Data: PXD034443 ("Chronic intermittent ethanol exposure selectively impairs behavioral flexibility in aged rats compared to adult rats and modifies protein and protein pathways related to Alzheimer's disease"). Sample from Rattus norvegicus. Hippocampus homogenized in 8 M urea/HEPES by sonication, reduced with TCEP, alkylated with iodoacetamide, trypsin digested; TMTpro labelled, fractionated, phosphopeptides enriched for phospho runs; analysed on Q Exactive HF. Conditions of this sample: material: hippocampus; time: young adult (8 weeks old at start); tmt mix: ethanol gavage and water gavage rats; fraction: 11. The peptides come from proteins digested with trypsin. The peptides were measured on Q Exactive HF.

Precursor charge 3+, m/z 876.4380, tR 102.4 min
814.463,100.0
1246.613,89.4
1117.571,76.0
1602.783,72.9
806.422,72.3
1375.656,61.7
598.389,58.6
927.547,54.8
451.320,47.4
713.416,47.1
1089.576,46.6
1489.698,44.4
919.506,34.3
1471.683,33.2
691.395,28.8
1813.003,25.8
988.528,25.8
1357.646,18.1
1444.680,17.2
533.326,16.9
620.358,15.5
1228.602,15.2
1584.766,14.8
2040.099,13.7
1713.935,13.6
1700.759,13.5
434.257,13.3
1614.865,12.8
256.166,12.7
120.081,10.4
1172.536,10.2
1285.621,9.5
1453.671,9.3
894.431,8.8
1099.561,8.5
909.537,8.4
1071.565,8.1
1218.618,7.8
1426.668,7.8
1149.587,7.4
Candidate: (tmtpro)-EVSADLS(ph)EEENLLTDFK(tmtpro), probability 0.98
Mods: a TMTpro tag on the N-terminus, phosphorylation on S7 and a TMTpro tag on K17
Chemical formula: C99[13C]14H182N21[15N]4O43P
Precursor mass error: +0.4 ppm
Matched intensity: 75%
Cleavages seen: 11 of 16
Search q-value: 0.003
Protein: Receptor-type tyrosine-protein phosphatase zeta (Ptprz1, Q62656)
Organism: Rattus norvegicus
Measured neutral mass: 2626.292 Da
Order not shown by the fragments: S7-L12
Peaks accounted for: {"120.081": "imm. F", "434.257": "b1", "451.320": "y1", "533.326": "b2", "598.389": "y2", "620.358": "b3", "691.395": "b4", "713.416": "y3", "806.422": "b5", "814.463": "y4", "909.537": "y5-H2O", "919.506": "b6", "927.547": "y5", "988.528": "b7-H3PO4", "1117.571": "b8-H3PO4", "1246.613": "b9-H3PO4", "1375.656": "b10-H3PO4", "1489.698": "b11-H3PO4", "1602.783": "b12-H3PO4", "1700.759": "b12"}